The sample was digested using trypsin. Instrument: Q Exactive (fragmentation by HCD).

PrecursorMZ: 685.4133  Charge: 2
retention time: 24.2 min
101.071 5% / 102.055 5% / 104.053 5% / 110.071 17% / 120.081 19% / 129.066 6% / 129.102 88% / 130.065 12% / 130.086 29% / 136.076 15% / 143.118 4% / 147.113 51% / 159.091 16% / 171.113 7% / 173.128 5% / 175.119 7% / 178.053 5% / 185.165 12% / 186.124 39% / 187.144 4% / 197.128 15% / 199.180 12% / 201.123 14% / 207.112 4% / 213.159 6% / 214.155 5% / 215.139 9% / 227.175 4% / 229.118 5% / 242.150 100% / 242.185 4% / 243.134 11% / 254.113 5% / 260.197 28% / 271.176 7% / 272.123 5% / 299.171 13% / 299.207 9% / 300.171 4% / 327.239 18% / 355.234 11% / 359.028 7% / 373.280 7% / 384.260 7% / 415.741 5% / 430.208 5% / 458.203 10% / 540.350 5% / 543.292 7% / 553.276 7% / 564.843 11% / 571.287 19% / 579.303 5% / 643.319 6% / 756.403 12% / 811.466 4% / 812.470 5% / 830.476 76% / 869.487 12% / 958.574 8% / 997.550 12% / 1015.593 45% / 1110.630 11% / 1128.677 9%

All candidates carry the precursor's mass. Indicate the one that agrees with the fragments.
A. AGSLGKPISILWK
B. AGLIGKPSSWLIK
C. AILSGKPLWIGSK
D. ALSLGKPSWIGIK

Candidate B. Series b and y, matched ions: 3 for A, 16 for B, 1 for C and 3 for D.

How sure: 99%
Fragment annotation:
147.113,y1
260.197,y2
373.280,y3
830.476,y7
415.741,y7^2
958.574,y8
1015.593,y9
1128.677,y10
564.843,y10^2
129.066,b2
242.150,b3
355.234,b4
540.350,b6
811.466,b9
997.550,b10
1110.630,b11
129.102,y1-H2O
130.086,y1-NH3
242.185,y2-H2O
812.470,y7-H2O
101.071,a2
214.155,a3
327.239,a4
143.118,internal GL-CO
171.113,internal GL
186.124,internal GK
199.180,internal LI-CO
227.175,internal LI
254.113,internal PSS-H2O
272.123,internal PSS
299.207,internal IGK
300.171,internal WL
458.203,internal PSSW
571.287,internal PSSWL
159.091,imm W